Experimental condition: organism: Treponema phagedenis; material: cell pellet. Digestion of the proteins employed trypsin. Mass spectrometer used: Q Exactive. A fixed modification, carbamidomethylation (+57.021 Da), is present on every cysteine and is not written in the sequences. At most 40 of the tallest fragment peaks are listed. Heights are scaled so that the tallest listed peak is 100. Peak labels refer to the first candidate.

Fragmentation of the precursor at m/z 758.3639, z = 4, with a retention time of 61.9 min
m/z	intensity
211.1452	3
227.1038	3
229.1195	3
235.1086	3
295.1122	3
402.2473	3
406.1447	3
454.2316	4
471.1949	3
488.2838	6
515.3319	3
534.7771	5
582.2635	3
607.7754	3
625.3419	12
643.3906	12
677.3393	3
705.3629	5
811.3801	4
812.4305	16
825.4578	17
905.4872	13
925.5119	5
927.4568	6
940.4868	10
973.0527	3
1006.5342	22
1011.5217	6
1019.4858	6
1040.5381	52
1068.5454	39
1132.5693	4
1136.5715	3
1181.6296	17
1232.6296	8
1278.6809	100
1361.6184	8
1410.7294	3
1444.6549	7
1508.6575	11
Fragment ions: [(488.28, "y4"), (625.34, "y5"), (825.46, "y7"), (940.49, "y8"), (1011.52, "y9"), (1068.55, "y10"), (534.78, "y10(2+)"), (1181.63, "y11"), (1278.68, "y12"), (705.36, "y13(2+)"), (582.26, "b5"), (607.78, "b10(2+)"), (1361.62, "b11"), (1508.66, "b12"), (677.34, "b6-H2O"), (1444.65, "b12-CH4SO"), (211.15, "int. PL"), (295.11, "int. FM(+15.99)"), (454.23, "int. PLGAD")]
Interpretation: HSDNKIDFQEFM(+15.99)IMPLGADSIHEAIR
P(correct): 0.90
Next best: none
Mods: oxidation on M12
Elemental formula: C132H204N36O42S2
Error: -3.6 ppm
Cleavages seen: 13 of 25
Order not fixed by the main ion series: H1-K5, I6-E10, S20-I21, E23-R26
Likely also present: IDNLRAEIDPETFDQLNIR (3+), giving b2 229.12, y3 402.25, y4 515.33, y5 643.39, b7 812.43, y7 905.49, b8 925.51, y8 1006.53, b9 1040.54, y10 1232.63